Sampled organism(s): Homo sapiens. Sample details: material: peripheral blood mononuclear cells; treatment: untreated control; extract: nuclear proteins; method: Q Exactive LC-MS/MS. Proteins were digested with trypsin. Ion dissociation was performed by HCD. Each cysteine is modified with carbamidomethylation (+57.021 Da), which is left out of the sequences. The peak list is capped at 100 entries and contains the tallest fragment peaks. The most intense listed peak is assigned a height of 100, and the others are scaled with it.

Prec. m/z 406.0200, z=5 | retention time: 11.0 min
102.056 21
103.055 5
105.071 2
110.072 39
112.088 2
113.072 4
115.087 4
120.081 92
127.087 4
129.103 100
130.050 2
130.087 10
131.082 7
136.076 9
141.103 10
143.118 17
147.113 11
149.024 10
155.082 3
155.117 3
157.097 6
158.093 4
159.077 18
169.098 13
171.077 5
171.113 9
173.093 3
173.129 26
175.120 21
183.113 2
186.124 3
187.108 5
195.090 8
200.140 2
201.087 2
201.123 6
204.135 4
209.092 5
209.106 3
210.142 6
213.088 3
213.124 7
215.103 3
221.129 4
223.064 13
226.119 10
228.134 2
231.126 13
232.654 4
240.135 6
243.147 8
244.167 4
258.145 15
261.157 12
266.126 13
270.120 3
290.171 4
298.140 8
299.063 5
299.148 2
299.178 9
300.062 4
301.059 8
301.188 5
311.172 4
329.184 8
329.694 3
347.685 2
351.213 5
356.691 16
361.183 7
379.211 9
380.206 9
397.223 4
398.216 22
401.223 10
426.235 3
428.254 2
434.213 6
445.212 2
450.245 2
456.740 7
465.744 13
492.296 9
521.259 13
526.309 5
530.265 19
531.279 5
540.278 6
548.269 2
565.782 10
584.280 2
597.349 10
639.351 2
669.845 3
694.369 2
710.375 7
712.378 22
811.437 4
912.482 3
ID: TGVAVNKPAEFTVDAKHGGK 99%
PTMs: none
Molecular formula: C89H144N26O28
Precursor mass error: -0.4 ppm
Intensity explained: 53%
Bond coverage: 12 of 19
Protein: Filamin-A (FLNA, P21333)
Position in protein: 685-704
Neutral mass: 2025.064 Da
Order not fixed by the main ion series: T1-G2, N6-T12
Ion assignments:
ion	m/z
y1	147.113
y2	204.135
y3	261.157
y3²⁺	131.082
y4	398.216
y5	526.309
y6	597.349
y6²⁺	299.178
y7	712.378
y7²⁺	356.691
y8	811.437
b2	159.077
b3	258.145
b4	329.184
b5	428.254
y1-H2O	129.103
y1-NH3	130.087
y2-H2O	186.124
y2-NH3	187.108
y3-H2O	243.147
y4-H2O	380.206
y7-H2O	694.369
y7-H2O²⁺	347.685
y8-H2O²⁺	397.223
y13-H2O²⁺	669.845
b3-H2O	240.135
b4-H2O	311.172
a4	301.188
int GVA	228.134
int PAE	298.140
int KPAE	426.235
int PAEF	445.212
E immonium	102.056
H immonium	110.072
F immonium	120.081
Likely also present: AHGLLAEENRGLGER (4+, m/z 406.22): y1 175.120, b3 266.126, y3 361.183, b4 379.211, b5 492.296